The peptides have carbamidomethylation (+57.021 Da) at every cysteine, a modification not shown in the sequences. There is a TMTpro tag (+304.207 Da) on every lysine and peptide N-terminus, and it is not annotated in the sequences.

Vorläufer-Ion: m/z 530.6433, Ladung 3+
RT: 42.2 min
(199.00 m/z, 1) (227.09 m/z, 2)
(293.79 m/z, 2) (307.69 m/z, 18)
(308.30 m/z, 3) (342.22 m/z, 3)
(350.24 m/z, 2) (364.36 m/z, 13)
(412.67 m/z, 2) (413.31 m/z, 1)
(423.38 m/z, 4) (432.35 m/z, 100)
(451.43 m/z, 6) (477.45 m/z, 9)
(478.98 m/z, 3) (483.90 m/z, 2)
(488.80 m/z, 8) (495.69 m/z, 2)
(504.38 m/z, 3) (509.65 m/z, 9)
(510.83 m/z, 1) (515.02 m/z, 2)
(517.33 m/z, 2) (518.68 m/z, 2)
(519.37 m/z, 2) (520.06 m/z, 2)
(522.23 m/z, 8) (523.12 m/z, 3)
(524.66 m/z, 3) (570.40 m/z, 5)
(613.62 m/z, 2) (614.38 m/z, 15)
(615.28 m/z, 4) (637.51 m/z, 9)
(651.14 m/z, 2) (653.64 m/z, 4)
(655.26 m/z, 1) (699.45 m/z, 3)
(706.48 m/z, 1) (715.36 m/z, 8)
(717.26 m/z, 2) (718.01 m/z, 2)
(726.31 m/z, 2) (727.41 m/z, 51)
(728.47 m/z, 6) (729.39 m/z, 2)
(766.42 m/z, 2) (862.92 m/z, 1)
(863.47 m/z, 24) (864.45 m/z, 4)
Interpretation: TAHIPEDAK
Posterior probability: 0.99
Close rivals: none found
Formula: C58[13C]14H118N14[15N]4O21 | Calculated mass: 1588.9070 Da | Precursor mass error: +0.7 ppm | Source protein: Retinol-binding protein 3 (Rbp3, P49194) | Residues: 998-1006
Peak identities:
| m/z | ion |
|---|---|
| 451.43 | y1 |
| 522.23 | y2 |
| 637.51 | y3 |
| 766.42 | y4 |
| 863.47 | y5 |
| 432.35 | y5(2+) |
| 488.80 | y6(2+) |
| 614.38 | b3 |
| 307.69 | b3(2+) |
| 727.41 | b4 |
| 364.36 | b4(2+) |
| 570.40 | b8(2+) |
| 504.38 | y2-18 |
| 477.45 | b6(2+) or b2 |
| 523.12 | y2 iso1 |
| 615.28 | b3 iso1 |
| 728.47 | b4 iso1 |
| 864.45 | y5 iso1 |

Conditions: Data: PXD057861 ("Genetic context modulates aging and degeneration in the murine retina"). Sample species: Mus musculus. Digested with trypsin. Spectra were acquired by CID fragmentation; the instrument was Orbitrap Eclipse. Fragment m/z values are accurate only to about 0.5.